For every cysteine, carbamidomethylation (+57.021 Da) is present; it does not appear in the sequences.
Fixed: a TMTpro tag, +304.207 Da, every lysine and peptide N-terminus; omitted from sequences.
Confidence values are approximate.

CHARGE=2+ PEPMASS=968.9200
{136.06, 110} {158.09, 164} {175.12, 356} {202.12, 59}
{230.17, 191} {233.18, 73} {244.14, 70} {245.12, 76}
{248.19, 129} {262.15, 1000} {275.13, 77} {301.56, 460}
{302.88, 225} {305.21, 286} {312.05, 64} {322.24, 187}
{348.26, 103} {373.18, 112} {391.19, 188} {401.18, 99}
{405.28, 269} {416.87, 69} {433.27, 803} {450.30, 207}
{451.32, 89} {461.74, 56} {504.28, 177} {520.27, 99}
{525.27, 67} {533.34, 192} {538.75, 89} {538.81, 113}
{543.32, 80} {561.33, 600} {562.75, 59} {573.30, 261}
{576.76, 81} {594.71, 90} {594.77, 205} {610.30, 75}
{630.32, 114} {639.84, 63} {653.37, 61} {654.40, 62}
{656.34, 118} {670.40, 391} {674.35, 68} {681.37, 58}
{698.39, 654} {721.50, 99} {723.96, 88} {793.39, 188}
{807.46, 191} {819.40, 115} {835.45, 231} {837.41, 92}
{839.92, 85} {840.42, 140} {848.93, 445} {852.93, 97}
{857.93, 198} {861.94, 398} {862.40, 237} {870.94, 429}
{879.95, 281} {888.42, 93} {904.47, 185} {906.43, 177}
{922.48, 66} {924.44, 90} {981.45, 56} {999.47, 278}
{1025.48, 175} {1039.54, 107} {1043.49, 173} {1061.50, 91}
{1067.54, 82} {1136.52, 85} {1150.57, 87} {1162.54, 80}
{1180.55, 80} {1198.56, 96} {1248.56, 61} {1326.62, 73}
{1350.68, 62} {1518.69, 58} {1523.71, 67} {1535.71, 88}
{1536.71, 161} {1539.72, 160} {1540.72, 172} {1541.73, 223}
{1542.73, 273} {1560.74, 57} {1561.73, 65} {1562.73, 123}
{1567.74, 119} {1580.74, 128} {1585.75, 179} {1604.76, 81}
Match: QQHHS(ph)YTS(ph)LESR, probability 0.80; else QQHHS(ph)YT(ph)SLESR, probability 0.10
Protein match: Protein lin-7 homolog B (Lin7b, O88951)
Position in protein: 195-206
Protein's organism: Mus musculus
Explained peaks for the first candidate: y2 = 262.15 | b1 = 433.27 | b3 = 698.39 | b2 = 561.33 | a3 = 670.40 | y1 = 175.12 | tag ion = 305.21 | a1 = 405.28 | y5-98 = 573.30 | b4 = 835.45 | a2 = 533.34 | a4 = 807.46 | y3 = 391.19 | b5-98 = 904.47 | y4 = 504.28 | y1-17 = 158.09 | y3-18 = 373.18 | y7-98 = 837.41 | b6-98 = 1067.54 | b2-18 = 543.32 | y2-17 = 245.12 | y2-18 = 244.14 | y6-98 = 674.35 | b7-18 = 1248.56 | b3-17 = 681.37

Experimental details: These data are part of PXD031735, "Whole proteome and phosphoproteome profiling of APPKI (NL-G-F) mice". Taxon: Mus musculus. Sample details: material: brain. Proteins were proteolysed with trypsin. Acquisition: HCD on Q Exactive HF.